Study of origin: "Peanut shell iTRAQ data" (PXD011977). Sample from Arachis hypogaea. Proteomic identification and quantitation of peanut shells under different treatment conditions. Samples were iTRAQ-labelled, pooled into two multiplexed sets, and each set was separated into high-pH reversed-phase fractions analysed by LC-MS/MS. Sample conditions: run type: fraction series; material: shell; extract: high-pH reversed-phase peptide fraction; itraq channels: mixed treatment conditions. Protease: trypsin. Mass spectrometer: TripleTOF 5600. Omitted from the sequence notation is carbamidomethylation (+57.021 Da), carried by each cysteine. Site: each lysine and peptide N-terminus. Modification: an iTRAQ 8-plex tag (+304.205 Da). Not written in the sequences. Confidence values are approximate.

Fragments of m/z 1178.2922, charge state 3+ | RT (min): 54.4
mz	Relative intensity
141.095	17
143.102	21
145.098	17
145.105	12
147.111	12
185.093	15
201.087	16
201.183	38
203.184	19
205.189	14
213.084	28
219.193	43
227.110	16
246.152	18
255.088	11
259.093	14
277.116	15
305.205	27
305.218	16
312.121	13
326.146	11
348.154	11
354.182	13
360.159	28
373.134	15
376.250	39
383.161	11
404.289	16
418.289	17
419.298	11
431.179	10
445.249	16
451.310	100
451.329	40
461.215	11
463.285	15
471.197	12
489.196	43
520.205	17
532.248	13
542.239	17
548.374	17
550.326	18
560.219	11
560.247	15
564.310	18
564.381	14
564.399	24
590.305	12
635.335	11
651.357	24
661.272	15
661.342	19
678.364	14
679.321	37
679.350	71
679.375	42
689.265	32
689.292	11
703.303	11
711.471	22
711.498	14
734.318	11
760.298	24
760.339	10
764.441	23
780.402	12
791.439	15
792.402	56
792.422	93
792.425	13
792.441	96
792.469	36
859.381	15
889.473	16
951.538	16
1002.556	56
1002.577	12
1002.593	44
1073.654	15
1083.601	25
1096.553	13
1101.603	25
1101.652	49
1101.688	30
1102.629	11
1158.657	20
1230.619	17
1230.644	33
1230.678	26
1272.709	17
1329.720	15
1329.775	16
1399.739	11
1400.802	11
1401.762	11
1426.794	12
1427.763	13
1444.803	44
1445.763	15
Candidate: ASSELPLVGNTAPDFEAEAVFDQEFIK [very high, 99%]
Elemental formula: C146[13C]14H246N36[15N]2O51 | Mass error: +8.9 ppm | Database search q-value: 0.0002
Explained peaks:
348.154  int. FEA
373.134  int. DQE
376.250  b1
451.310  y1
463.285  b2
489.196  int. PDFE
520.205  int. FDQE
564.399  y2
651.357  a4
661.342  b4-H2O
679.350  b4
711.471  y3
764.441  a5
792.422  y11-NH3^2+
792.441  b5
951.538  y5-NH3
1002.577  b7
1073.654  a8
1083.601  y6
1101.652  b8
1158.657  b9
1230.678  y7
1272.709  b10
1329.720  y8
1426.794  b12-H2O
1427.763  y23^2+
1444.803  b12